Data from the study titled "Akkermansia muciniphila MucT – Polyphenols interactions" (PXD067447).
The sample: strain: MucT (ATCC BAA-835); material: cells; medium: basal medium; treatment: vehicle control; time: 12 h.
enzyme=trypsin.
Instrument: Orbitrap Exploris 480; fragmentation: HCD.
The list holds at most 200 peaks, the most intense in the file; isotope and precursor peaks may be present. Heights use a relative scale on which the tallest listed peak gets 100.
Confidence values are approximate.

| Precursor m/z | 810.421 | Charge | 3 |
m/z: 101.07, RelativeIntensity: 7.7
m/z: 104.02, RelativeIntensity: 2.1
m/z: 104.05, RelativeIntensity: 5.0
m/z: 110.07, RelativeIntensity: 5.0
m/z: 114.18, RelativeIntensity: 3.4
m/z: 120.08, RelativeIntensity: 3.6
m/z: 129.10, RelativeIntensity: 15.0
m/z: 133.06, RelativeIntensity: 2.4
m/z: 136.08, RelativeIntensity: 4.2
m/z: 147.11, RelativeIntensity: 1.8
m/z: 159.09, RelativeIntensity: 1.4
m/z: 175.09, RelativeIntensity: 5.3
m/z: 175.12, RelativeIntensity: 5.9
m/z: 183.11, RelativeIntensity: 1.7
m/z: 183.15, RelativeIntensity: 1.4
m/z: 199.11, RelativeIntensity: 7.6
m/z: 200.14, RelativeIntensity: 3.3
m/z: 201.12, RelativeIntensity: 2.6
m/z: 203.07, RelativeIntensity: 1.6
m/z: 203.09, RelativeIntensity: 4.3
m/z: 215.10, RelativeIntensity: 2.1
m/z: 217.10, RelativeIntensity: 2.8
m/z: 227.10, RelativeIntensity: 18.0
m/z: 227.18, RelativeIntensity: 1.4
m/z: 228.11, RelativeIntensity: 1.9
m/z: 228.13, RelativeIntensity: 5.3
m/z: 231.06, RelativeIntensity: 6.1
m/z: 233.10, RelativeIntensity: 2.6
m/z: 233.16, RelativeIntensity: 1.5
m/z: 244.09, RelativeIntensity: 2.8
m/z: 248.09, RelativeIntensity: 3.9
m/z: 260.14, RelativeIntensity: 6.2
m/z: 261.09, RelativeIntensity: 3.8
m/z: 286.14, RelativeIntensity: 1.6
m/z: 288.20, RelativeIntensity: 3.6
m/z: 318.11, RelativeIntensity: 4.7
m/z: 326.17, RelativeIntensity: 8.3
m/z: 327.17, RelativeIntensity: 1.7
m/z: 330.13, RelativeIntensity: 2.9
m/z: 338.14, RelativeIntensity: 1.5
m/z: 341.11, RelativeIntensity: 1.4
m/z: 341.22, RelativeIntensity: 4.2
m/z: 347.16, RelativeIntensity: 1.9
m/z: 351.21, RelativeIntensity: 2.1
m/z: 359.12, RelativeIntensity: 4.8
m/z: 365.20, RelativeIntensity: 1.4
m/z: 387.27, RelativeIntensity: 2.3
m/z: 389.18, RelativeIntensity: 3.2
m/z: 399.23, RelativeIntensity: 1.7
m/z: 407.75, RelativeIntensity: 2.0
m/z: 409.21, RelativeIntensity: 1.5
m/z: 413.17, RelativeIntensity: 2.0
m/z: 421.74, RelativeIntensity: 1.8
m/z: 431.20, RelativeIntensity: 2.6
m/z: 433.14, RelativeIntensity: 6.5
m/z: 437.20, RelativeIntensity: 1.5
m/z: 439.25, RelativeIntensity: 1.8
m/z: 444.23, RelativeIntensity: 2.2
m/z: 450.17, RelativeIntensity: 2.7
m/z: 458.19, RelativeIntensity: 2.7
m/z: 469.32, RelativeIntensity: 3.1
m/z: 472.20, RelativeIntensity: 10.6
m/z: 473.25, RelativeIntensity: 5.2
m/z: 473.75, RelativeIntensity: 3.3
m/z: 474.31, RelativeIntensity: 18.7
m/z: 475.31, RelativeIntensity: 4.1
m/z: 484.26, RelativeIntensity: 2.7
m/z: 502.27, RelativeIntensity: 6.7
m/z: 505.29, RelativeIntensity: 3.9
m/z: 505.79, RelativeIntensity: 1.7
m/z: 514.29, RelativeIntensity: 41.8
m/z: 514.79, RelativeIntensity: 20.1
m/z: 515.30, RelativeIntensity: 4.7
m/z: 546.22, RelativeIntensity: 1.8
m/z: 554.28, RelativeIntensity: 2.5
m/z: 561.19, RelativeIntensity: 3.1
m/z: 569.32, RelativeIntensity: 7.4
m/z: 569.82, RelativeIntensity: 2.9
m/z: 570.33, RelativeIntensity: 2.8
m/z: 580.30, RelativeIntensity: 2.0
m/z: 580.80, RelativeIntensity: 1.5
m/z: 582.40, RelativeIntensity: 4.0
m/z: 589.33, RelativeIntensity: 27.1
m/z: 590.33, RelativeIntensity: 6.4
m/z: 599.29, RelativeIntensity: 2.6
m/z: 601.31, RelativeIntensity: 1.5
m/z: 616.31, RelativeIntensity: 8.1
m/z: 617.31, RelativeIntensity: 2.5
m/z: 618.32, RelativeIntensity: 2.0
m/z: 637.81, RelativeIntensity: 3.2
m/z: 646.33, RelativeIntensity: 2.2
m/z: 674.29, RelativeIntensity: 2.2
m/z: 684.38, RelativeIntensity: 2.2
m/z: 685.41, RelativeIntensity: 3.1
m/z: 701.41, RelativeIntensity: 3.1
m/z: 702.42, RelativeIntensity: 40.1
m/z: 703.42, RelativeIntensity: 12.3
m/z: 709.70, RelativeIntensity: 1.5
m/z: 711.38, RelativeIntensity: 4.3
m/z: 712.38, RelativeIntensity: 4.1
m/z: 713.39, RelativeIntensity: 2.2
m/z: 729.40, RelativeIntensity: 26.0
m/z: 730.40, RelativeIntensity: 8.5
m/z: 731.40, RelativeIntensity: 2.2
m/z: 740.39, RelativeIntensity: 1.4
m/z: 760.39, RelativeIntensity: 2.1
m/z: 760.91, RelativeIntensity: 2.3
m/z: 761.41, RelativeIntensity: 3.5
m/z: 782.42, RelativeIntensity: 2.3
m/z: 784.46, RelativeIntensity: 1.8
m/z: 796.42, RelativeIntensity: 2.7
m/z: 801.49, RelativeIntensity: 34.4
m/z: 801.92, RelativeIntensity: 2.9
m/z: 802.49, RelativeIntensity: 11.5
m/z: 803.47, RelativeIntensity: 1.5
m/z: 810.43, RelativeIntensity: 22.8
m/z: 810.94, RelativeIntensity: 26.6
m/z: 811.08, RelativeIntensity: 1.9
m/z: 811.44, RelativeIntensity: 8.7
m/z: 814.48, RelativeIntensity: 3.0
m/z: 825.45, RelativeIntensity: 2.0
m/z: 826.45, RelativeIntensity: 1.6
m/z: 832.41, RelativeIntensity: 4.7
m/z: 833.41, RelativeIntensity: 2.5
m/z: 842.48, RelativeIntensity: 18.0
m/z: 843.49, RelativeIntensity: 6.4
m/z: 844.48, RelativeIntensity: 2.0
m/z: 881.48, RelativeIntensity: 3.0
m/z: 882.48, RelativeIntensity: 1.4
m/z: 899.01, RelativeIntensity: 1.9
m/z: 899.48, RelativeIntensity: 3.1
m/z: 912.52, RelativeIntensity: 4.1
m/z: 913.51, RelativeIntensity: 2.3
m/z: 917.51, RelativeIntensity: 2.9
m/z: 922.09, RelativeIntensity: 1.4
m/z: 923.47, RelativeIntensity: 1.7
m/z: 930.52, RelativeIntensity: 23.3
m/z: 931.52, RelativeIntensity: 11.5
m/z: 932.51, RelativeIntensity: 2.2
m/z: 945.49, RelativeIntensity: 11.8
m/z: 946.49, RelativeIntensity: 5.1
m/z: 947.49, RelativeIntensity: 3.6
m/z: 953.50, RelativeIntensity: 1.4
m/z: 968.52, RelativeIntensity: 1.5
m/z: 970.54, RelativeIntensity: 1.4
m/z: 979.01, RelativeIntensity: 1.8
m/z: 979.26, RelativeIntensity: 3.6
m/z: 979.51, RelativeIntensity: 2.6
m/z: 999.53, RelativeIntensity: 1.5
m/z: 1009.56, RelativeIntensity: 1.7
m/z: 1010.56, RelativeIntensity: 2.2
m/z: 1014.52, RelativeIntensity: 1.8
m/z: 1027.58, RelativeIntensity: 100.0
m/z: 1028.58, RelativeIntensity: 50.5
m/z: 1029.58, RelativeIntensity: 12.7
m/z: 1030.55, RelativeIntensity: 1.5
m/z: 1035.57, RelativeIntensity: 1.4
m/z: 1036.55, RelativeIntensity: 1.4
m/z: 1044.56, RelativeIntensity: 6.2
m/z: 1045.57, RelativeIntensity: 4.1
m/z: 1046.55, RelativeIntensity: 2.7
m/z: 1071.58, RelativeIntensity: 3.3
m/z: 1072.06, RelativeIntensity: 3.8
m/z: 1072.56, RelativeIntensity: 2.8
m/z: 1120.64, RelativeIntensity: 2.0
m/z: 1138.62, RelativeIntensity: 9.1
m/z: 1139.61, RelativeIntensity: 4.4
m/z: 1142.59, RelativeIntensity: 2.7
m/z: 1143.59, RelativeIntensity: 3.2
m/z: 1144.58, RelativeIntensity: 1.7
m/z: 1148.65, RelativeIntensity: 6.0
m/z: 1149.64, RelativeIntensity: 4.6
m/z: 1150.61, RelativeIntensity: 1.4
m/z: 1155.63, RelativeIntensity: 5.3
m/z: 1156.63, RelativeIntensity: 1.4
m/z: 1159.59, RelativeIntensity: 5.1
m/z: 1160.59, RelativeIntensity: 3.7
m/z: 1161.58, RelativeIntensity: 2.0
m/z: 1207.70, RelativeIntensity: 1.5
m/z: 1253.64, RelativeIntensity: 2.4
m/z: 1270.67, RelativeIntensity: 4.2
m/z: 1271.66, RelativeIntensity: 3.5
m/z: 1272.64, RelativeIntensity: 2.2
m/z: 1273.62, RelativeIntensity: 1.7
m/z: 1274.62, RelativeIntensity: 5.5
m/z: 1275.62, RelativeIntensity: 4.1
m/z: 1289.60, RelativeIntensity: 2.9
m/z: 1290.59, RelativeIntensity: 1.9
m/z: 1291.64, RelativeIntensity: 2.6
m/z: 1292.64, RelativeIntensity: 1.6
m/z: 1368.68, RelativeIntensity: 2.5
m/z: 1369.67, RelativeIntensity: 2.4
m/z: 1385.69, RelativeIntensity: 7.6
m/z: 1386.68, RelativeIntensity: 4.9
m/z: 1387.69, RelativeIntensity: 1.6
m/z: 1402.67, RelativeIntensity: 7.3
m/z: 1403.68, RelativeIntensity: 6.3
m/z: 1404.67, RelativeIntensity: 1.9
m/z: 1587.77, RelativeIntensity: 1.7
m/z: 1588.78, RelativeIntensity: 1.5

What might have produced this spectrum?
MEKINIICVDDQPEVLDSVLR
Conf.: confident, 99%
Lower-ranked matches: nothing close

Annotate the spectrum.
imm Q (101.07), imm M (104.05), internal CV-CO (175.09), y1 (175.12), internal PE-CO (199.11), internal IN-CO (200.14), internal DS (203.07), internal CV (203.09), internal VD (215.10), internal IC (217.10), internal PE (227.10), internal II (227.18), internal PE isotope (228.11), internal IN (228.13), internal DD (231.06), a2 (233.10), internal DQ (244.09), b2 (261.09), y2 (288.20), internal CVD (318.11), internal PEV (326.17), internal PEV isotope (327.17), internal VDD (330.13), internal INI (341.22), internal DDQ (359.12), b6(2+) (365.20), y3 (387.27), b3 (389.18), b7(2+) (421.74), internal ICVD (431.20), internal CVDD (433.14), internal PEVL (439.25), internal NIIC (444.23), internal VDDQ (458.19), internal KINI (469.32), b8(2+) (473.25), y4 (474.31), y4 isotope (475.31), b4-H2O (484.26), b4 (502.27), y9-H2O(2+) (505.29), y9-H2O(2+) isotope (505.79), y9(2+) (514.29), y9(2+) isotope (514.79), y9(2+) 2nd isotope (515.30), internal PEVLD (554.28), y10-H2O(2+) (569.32), y10-H2O(2+) isotope (569.82), b10(2+) (580.30), b10(2+) isotope (580.80), y5 (589.33), y5 isotope (590.33), b5-NH3 (599.29), b5 (616.31), b5 isotope (617.31), b5 2nd isotope (618.32), b11(2+) (637.81), y6 (702.42), y6 isotope (703.42), b6-H2O (711.38), b6 (729.40), b6 isotope (730.40), y7-NH3 (784.46), y7 (801.49), y7 isotope (802.49), b7-NH3 (825.45), b7-NH3 isotope (826.45), b7 (842.48), b7 isotope (843.49), y8-H2O (912.52), y8-NH3 (913.51), y8 (930.52), b8 (945.49), b8 isotope (946.49), b8 2nd isotope (947.49), y9-H2O (1009.56), y9-NH3 (1010.56), y9 (1027.58), y9 isotope (1028.58), y9 2nd isotope (1029.58), b9 (1044.56), b9 isotope (1045.57), y10-NH3 (1138.62), y10-NH3 isotope (1139.61), y10 (1155.63), y10 isotope (1156.63), b10 (1159.59), b10 isotope (1160.59), y11-NH3 (1253.64), y11 (1270.67), b11 (1274.62), b11 isotope (1275.62), y12-NH3 (1368.68), y12-NH3 isotope (1369.67), y12 (1385.69), y12 isotope (1386.68), y12 2nd isotope (1387.69), b12 (1402.67), b12 isotope (1403.68), b12 2nd isotope (1404.67), y14 (1587.77), y14 isotope (1588.78)

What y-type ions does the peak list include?
y1, y2, y3, y4, y5, y6, y7, y8, y9, y10, y11, y12 and y14.

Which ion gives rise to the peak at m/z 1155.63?
That peak, m/z 1155.63, is y10: the last 10 residues (QPEVLDSVLR), charge 1+.

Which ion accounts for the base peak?
That's y9 at m/z 1027.58, in other words the last 9 residues (PEVLDSVLR), charge 1+.